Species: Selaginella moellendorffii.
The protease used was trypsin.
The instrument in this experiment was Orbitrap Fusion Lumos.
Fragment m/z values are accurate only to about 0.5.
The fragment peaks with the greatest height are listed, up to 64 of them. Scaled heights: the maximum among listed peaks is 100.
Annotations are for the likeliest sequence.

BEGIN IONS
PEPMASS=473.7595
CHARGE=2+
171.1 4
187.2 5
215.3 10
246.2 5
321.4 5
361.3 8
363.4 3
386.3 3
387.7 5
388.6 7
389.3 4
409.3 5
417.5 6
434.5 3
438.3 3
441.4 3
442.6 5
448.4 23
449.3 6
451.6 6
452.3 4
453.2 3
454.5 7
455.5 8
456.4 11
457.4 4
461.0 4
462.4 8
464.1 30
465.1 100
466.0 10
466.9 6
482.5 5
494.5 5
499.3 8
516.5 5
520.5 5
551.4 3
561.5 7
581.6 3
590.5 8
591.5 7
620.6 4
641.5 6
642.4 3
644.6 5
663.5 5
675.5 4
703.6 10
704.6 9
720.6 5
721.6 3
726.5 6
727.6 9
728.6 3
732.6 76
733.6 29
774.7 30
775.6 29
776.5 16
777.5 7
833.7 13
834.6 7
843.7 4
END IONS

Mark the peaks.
{"361.3": "y(2)", "448.4": "y(3)", "561.5": "y(4)", "675.5": "y(5)", "732.6": "y(6)", "833.7": "y(7)", "215.3": "b(2)", "386.3": "b(4)", "499.3": "b(5)", "482.5": "b(5)-17", "187.2": "a(2)", "465.1": "precursor-18(2+)", "449.3": "y(3) 13C", "733.6": "y(6) 13C", "834.6": "y(7) 13C"}

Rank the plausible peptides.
{"LTGNLSWR": "99%"}

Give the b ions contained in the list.
b2, b4 and b5.